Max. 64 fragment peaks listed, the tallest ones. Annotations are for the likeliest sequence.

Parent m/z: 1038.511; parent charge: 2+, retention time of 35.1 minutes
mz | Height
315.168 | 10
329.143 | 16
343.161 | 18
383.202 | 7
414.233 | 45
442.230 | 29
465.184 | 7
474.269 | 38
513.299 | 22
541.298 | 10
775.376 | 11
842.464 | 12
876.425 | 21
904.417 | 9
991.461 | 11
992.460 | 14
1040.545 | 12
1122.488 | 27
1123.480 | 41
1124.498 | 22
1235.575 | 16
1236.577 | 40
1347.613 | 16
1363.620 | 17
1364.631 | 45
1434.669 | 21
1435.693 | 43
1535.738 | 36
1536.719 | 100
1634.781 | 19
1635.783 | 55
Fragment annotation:
474.269: y_4
775.376: y_6 +WD
876.425: y_7 +T
991.461: y_8 +D
1122.488: y_9 +M
1235.575: y_10 +I
1363.620: y_11 +Q
1434.669: y_12 +A
1535.738: y_13 +T
1634.781: y_14 +V
329.143: b_4
442.230: b_5 +I
541.298: b_6 +V
414.233: a_5
513.299: a_6
343.161: int. GDGI
Assignment: VGDGIVTAQIMDTWDGIER
Confidence in the match: 99%
Mods: none | Elemental formula: C89H142N24O31S | Intensity explained: 45% | Bonds covered: 11 of 18 | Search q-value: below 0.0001 | Neutral mass: 2075.007 Da | Order taken from the database: V1-G4, W14-D15, G16-R19

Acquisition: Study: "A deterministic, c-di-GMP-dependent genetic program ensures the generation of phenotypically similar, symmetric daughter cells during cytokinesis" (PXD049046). Derived from Myxococcus xanthus. Conditions of this sample: material: cells; treatment: biotin 100 µM and cephalexin 35 µg/ml; time: 4 h; medium: 1% CTT liquid medium; extract: streptavidin enrichment of biotinylated proteins, on-bead tryptic digest. Digestion: trypsin. Instrument: Orbitrap Exploris 480; fragmentation: HCD.